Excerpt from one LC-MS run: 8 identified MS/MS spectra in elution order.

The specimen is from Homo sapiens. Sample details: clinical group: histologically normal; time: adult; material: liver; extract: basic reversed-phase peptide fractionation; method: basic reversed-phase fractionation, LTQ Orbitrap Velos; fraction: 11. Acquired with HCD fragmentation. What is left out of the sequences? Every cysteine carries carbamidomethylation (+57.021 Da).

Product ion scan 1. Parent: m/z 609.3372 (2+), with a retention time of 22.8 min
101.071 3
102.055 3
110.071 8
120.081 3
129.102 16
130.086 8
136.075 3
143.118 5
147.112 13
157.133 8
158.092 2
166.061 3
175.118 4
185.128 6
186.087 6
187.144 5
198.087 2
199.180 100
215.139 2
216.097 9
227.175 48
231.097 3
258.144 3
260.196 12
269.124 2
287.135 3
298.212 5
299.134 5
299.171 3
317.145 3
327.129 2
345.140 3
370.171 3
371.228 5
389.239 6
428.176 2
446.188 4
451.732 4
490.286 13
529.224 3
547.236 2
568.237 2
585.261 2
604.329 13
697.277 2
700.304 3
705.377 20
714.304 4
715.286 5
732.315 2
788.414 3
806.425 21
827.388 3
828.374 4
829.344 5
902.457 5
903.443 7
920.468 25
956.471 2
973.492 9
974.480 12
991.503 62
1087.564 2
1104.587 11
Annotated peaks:
y1 +K: 147.11
y2 +L: 260.20
y3 +E: 389.24
y4 +T: 490.29
y5 +N: 604.33
y6 +T: 705.38
y7 +T: 806.43
y8 +N: 920.47
y9 +A: 991.50
y10 +L: 1104.59
b2 +IL: 227.18
b3 +A: 298.21
y1-18: 129.10
y1-17: 130.09
y3-18: 371.23
y7-18: 788.41
y8-18: 902.46
y8-17: 903.44
y8-18^2+: 451.73
y9-18: 973.49
y9-17: 974.48
y10-17: 1087.56
a2: 199.18
int LA-28: 157.13
int AN-28: 158.09
int LA: 185.13
int AN: 186.09
int NT-18: 198.09
int NT: 216.10
int TE: 231.10
int ANT-18: 269.12
int ANT: 287.14
int NTT-18: 299.13
int LAN: 299.17
int NTT: 317.15
int NTE-18: 327.13
int NTE: 345.14
int TNTE: 446.19
imm(E): 102.06
Best hit: ILANTTNTELK [near certain]
Order not fixed by the main ion series: none

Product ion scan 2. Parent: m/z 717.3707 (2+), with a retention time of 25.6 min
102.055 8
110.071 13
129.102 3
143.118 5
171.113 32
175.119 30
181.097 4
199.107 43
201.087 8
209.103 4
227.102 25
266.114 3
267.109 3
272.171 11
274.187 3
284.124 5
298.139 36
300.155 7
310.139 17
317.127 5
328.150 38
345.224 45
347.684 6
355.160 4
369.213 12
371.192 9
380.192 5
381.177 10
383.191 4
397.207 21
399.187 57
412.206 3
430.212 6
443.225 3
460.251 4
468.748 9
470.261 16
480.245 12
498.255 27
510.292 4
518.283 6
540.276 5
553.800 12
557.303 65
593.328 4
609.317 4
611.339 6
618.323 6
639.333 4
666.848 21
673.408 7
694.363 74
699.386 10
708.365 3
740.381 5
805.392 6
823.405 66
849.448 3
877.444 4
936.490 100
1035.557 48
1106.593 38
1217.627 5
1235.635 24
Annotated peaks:
y1 +R: 175.12
y2 +V: 274.19
y3 +A: 345.22
y4 +D: 460.25
y5 +P: 557.30
y6 +H: 694.36
y6^2+: 347.68
y7 +E: 823.41
y7^2+: 412.21
y8 +I: 936.49
y8^2+: 468.75
y9 +V: 1035.56
y9^2+: 518.28
y10 +A: 1106.59
y10^2+: 553.80
y11 +E: 1235.64
y11^2+: 618.32
y12^2+ +P: 666.85
b2 +TP: 199.11
b3 +E: 328.15
b4 +A: 399.19
b5 +V: 498.26
b6 +I: 611.34
b7 +E: 740.38
b8 +H: 877.44
y4-17: 443.23
y5-17: 540.28
y7-18: 805.39
y11-18: 1217.63
y11-18^2+: 609.32
b2-18: 181.10
b3-18: 310.14
b4-18: 381.18
b5-18: 480.25
b6-18: 593.33
a2: 171.11
a3: 300.16
a4: 371.19
a5: 470.26
a8: 849.45
p-18^2+: 708.37
int EA: 201.09
int PE: 227.10
int EH: 267.11
int PDA: 284.12
int PEA: 298.14
int IEH: 380.19
int PDAV: 383.19
int PEAV: 397.21
int PEAVI: 510.29
int PEAVIE: 639.33
imm(E): 102.06
imm(H): 110.07
Best hit: TPEAVIEHPDAVR [near certain]
Order not fixed by the main ion series: none

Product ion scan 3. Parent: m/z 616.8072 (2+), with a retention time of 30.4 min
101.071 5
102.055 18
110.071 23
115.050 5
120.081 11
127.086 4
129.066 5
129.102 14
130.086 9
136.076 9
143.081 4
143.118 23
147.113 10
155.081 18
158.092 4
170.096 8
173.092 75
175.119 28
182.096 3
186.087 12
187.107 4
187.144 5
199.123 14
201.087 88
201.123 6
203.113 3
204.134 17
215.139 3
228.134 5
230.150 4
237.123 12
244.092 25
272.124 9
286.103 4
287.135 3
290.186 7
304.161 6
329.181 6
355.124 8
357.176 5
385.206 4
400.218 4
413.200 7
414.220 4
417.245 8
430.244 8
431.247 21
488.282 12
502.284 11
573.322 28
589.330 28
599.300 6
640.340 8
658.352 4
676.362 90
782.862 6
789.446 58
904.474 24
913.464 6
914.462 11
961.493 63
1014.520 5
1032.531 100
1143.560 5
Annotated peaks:
y1 +R: 175.12
y2 +E: 304.16
y3 +L: 417.25
y4 +A: 488.28
y5 +T: 589.33
y6 +S: 676.36
y7 +L: 789.45
y8 +D: 904.47
y9 +G: 961.49
y10 +A: 1032.53
b2 +AE: 201.09
b3 +A: 272.12
y1-17: 158.09
y2-17: 287.14
y3-17: 400.22
y6-18: 658.35
y10-18: 1014.52
y11-18: 1143.56
a2: 173.09
int AG-28: 101.07
int AG: 129.07
int LS: 201.12
int AGD: 244.09
int AGDL: 357.18
imm(E): 102.06
Best hit: AEAGDLSTALER [near certain]
Order not fixed by the main ion series: A1-E2

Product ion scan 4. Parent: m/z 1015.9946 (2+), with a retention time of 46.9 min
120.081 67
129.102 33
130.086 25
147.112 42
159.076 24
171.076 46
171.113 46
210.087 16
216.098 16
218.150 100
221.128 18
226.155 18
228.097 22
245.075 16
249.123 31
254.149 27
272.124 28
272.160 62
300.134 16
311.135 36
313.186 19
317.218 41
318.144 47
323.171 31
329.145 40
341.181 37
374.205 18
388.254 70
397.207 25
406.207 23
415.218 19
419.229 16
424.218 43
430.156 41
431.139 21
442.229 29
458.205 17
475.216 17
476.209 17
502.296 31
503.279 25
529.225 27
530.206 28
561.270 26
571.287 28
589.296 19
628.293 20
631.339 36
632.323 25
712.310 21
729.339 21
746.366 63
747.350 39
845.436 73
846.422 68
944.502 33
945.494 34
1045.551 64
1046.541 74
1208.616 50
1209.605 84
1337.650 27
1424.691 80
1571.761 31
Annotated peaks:
y1 +K: 147.11
y2 +A: 218.15
y3 +V: 317.22
y4 +A: 388.25
y5 +N: 502.30
y6 +E: 631.34
y7 +D: 746.37
y8 +V: 845.44
y9 +V: 944.50
y10 +T: 1045.55
y11 +Y: 1208.62
y12 +Q(+0.98): 1337.65
y13 +S: 1424.69
y14 +F: 1571.76
b2 +LG: 171.11
b3 +T: 272.16
y1-18: 129.10
y1-17: 130.09
y7-17: 729.34
b3-18: 254.15
b4-18: 341.18
b5-18: 442.23
b6-18: 589.30
int GT: 159.08
int TF-28: 221.13
int DE: 245.08
int TF: 249.12
int TVVD: 415.22
int DENA: 430.16
imm(F): 120.08
Best hit: LGTSTFSQ(+0.98)YTVVDENAVAK [very likely]; LGTSTFSQYTVVDEN(+0.98)AVAK [long shot]
Order not fixed by the main ion series: L1-G2, S4-T5

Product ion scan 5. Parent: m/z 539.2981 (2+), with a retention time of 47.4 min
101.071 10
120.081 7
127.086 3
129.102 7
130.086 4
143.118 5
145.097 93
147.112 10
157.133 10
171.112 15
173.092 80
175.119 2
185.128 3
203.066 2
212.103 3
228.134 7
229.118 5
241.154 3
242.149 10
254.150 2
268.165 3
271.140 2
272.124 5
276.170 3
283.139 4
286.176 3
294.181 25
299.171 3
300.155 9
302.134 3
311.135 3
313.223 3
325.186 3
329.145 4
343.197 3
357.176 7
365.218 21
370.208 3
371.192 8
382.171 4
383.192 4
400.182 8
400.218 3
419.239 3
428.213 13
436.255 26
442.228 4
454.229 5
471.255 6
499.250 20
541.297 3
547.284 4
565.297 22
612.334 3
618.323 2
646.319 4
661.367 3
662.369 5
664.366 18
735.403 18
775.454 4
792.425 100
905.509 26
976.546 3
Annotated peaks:
y1 +K: 147.11
y2 +F: 294.18
y3 +A: 365.22
y4 +A: 436.26
y5 +E: 565.30
y6 +V: 664.37
y7 +A: 735.40
y8 +G: 792.43
y9 +I: 905.51
y10 +A: 976.55
b2 +TA: 173.09
b3 +I: 286.18
b4 +G: 343.20
y1-18: 129.10
y1-17: 130.09
y2-18: 276.17
y5-18: 547.28
b3-18: 268.17
b4-18: 325.19
a2: 145.10
int IG-28: 143.12
int AI-28: 157.13
int IG: 171.11
int AI: 185.13
int GAV: 228.13
int VE: 229.12
int AIG: 242.15
int EAA: 272.12
int AVE: 300.16
int GAVE: 357.18
int AVEA: 371.19
imm(F): 120.08
Best hit: TAIGAVEAAFK [near certain]
Order not fixed by the main ion series: none

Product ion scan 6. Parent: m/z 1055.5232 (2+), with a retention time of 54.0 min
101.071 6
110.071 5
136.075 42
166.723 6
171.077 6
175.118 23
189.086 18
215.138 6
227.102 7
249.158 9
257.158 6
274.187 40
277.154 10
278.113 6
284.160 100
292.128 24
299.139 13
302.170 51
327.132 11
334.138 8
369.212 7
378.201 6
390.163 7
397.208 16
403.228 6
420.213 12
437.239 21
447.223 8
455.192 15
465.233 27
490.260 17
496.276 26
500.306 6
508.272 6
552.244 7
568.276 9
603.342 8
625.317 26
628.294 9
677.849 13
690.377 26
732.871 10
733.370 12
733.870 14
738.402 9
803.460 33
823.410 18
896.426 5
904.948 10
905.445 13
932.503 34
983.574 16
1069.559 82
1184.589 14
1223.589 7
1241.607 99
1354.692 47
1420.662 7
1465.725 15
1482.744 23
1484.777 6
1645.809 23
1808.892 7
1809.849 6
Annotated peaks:
y1 +R: 175.12
y2 +V: 274.19
y3 +E: 403.23
y4 +S: 490.26
y5 +L: 603.34
y6 +S: 690.38
y7 +L: 803.46
y8 +E: 932.50
y9 +H: 1069.56
y10 +D: 1184.59
y11 +G: 1241.61
y12 +L: 1354.69
y12^2+: 677.85
y13 +Q: 1482.74
y14 +Y: 1645.81
y14^2+: 823.41
y15^2+ +Y: 904.95
b2 +ST: 189.09
b3 +L: 302.17
b4 +Y: 465.23
b5 +Y: 628.29
b12: 1420.66
y2-17: 257.16
y11-18: 1223.59
y13-17: 1465.73
y13-18^2+: 732.87
y13-17^2+: 733.37
y15-17^2+: 896.43
b2-18: 171.08
b3-18: 284.16
b4-18: 447.22
a4: 437.24
int TL: 215.14
int LY-28: 249.16
int LY: 277.15
int YQ: 292.13
int YY-28: 299.14
int YY: 327.13
int TLY: 378.20
int YYQ: 455.19
int LYYQ: 568.28
imm(Q): 101.07
imm(H): 110.07
imm(Y): 136.08
y13-17^2+ M+1: 733.87
y15^2+ M+1: 905.45
Best hit: STLYYQLGDHELSLSEVR [near certain]
Order not fixed by the main ion series: S1-T2

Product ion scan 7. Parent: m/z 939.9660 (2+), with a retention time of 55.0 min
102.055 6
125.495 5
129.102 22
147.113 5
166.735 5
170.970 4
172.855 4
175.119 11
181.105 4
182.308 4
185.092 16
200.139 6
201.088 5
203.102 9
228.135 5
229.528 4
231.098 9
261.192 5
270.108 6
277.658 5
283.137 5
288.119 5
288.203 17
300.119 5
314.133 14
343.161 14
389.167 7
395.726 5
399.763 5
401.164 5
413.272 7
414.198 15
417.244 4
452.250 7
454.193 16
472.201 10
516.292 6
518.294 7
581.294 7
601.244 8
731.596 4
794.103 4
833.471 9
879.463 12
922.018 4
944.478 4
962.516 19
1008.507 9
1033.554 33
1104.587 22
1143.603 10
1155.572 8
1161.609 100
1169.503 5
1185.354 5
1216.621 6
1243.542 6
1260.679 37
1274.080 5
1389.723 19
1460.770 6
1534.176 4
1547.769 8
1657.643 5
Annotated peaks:
y1 +R: 175.12
y2 +L: 288.20
y3 +E: 417.24
y4 +T: 518.29
y7 +TTL: 833.47
y8 +E: 962.52
y9 +A: 1033.55
y10 +A: 1104.59
y11 +G: 1161.61
y12 +V: 1260.68
y13 +E: 1389.72
y14 +A: 1460.77
b2 +TT: 203.10
y11-18: 1143.60
b2-18: 185.09
b3-18: 314.13
b4-18: 401.16
b5-18: 472.20
b6-18: 601.24
int AE: 201.09
int VGA: 228.14
int TQ(+0.98): 231.10
int Q(+0.98)SA-18: 270.11
int Q(+0.98)SA: 288.12
int TQ(+0.98)SA: 389.17
imm(E): 102.06
Best hit: TTQ(+0.98)SAEVGAAETTLTELR [near certain]
Order not fixed by the main ion series: Q3-S4, T12-L14

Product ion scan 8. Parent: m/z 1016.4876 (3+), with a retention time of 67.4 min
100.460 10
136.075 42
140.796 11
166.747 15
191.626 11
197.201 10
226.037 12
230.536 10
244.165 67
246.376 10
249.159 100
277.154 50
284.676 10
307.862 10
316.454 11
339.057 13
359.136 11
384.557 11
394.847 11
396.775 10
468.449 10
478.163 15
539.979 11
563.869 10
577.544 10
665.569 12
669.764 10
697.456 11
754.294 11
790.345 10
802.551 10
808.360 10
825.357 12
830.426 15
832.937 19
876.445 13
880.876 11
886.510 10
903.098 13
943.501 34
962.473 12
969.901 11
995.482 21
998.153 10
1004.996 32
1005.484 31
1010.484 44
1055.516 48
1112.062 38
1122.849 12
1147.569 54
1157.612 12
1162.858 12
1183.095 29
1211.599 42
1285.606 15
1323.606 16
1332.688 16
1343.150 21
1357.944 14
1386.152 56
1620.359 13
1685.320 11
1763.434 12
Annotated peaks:
y2 +PK: 244.17
y7: 830.43
y8 +L: 943.50
y10 +DV: 1157.61
y14^2+: 832.94
y15^2+ +S: 876.45
y18^2+ +GAE: 1005.00
y19^2+ +T: 1055.52
y20^2+ +L: 1112.06
y21^2+ +A: 1147.57
y22^2+ +A: 1183.10
y23^2+ +G: 1211.60
y26^2+ +SDM(+15.99): 1386.15
b2 +YL: 277.15
b7: 754.29
b8 +A: 825.36
a2: 249.16
p-18^3+: 1010.48
imm(Y): 136.08
Best hit: YLSDM(+15.99)GAALTGAESHELQDVLEETNIPK [very likely]
Order not fixed by the main ion series: Y1-L2, S3-M5, G11-E13, H15-Q18, D19-V20, E22-I26, P27-K28